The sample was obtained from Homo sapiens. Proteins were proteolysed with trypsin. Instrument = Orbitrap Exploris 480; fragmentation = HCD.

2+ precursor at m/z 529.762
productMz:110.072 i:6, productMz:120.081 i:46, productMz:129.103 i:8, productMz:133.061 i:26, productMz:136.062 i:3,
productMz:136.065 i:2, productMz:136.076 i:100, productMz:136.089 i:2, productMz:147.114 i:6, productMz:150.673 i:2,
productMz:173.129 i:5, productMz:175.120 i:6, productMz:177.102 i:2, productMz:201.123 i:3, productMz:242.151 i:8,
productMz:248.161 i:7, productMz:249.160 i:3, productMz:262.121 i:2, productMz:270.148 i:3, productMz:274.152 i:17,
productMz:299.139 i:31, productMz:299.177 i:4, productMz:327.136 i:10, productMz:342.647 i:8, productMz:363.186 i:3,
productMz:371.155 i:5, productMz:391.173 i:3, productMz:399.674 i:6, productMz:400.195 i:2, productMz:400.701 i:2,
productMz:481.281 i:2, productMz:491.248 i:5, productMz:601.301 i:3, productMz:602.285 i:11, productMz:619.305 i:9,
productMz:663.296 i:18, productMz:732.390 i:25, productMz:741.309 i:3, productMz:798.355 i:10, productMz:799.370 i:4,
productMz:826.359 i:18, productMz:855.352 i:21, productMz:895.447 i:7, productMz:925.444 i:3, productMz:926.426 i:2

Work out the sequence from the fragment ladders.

Precursor m/z 529.762, charge 2+, neutral mass 1057.509 Da.

y ladder (C-terminus first), start = water + proton (19.018):
y1 147.114: +128.096 = K
y2 248.161: +101.047 = T
y3 363.186: +115.025 = D
y4 491.248: +128.062 = Q
y5 619.305: +128.057 = Q
y6 732.390: +113.085 = L/I
y7 895.447: +163.057 = Y
MH+ - last y ion: 163.07 = Y

The spectrum matches YYIQQDTK, whose calculated mass is 1057.508 Da. Note that the steps do not separate L from I.

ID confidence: very high
Peak annotations: y1-H2O = 129.10 | immonium Y = 136.08 | y1 = 147.11 | int. IQ = 242.15 | y2 = 248.16 | a2 = 299.14 | b2 = 327.14 | y3 = 363.19 | y4 = 491.25 | y5-H2O = 601.30 | y5-NH3 = 602.29 | y5 = 619.31 | y6 = 732.39 | y7 = 895.45